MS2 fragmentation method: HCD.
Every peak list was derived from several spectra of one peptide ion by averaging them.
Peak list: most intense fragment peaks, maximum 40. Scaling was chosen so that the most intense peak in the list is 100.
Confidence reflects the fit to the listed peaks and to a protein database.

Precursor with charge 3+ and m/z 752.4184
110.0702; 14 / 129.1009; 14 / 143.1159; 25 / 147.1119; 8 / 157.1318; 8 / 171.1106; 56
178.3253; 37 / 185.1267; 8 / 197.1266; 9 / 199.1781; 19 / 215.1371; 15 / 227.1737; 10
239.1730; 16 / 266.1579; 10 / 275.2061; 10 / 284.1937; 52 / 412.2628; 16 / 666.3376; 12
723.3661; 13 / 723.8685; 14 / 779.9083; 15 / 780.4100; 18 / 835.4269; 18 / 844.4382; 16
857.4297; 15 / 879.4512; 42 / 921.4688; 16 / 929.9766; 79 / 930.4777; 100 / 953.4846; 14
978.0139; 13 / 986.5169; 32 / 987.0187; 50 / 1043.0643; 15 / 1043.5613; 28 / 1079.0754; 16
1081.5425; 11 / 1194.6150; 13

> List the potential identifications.
VALLTAQINHLQGHFAEHKK, probability 0.99

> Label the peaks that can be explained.
110.0702,immonium H
129.1009,y1-H2O
143.1159,a2
147.1119,y1
157.1318,int(AL-CO)
171.1106,b2
185.1267,int(AL)
197.1266,int(LT-H2O)
199.1781,int(LL-CO)
215.1371,int(LT)
227.1737,int(LL)
266.1579,int(HK)
275.2061,y2
284.1937,b3
412.2628,y3
666.3376,y11²⁺
723.3661,y12²⁺
723.8685,y12²⁺+i
779.9083,y13²⁺
780.4100,y13²⁺+i
835.4269,y14-NH3²⁺
879.4512,y15²⁺
921.4688,y16-NH3²⁺
929.9766,y16²⁺
930.4777,y16²⁺+i
953.4846,y8
978.0139,y17-NH3²⁺
986.5169,y17²⁺
987.0187,y17²⁺+i
1043.0643,y18²⁺
1043.5613,y18²⁺+i
1081.5425,y9
1194.6150,y10

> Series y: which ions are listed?
y1, y2, y3, y8, y9, y10, y11, y12, y13, y15, y16, y17 and y18.

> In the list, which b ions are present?
b2 and b3.